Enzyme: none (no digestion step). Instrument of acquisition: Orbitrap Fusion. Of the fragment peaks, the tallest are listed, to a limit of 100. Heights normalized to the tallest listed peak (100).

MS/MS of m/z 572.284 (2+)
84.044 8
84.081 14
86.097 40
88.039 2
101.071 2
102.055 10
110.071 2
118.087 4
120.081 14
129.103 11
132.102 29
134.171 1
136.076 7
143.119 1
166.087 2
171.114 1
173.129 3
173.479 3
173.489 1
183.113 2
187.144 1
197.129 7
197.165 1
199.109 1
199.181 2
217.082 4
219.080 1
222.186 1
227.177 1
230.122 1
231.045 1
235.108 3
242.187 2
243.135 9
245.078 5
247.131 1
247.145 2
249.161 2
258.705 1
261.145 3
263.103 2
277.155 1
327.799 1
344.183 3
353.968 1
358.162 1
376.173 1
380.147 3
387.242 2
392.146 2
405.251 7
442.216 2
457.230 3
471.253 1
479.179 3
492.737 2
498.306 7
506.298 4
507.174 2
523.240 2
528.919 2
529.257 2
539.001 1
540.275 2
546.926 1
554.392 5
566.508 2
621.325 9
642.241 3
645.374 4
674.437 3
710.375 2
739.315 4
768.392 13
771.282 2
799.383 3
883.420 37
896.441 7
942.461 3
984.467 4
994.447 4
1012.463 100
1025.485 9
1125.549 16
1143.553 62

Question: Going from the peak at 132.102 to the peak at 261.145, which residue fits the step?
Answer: The peaks are 129.043 apart, matching glutamate (E) with residue mass 129.043.

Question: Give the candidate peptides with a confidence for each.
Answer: KLYTDFDEI (secure)

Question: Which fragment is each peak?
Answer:
- immonium E-18, 84.044
- immonium K-17, 84.081
- immonium L/I, 86.097
- immonium D, 88.039
- immonium E, 102.055
- immonium F, 120.081
- y(1), 132.102
- immonium Y, 136.076
- TD internal, 217.082
- DF-28 internal, 235.108
- b(2), 242.187
- y(2)-18, 243.135
- DE internal, 245.078
- LY-28 internal, 249.161
- y(2), 261.145
- DF internal, 263.103
- LY internal, 277.155
- y(3)-18, 358.162
- y(3), 376.173
- YTD internal, 380.147
- b(3)-18, 387.242
- FDE internal, 392.146
- b(3), 405.251
- b(7)^2, 442.216
- TDFD internal, 479.179
- b(4), 506.298
- DFDE internal, 507.174
- y(4), 523.240
- b(5), 621.325
- y(6), 739.315
- b(6), 768.392
- b(7), 883.420
- a(8), 984.467
- b(8)-18, 994.447
- b(8), 1012.463
- prec, 1143.553

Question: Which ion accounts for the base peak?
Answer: m/z 1012.463 = b(8); the first 8 residues (KLYTDFDE), charge 1+.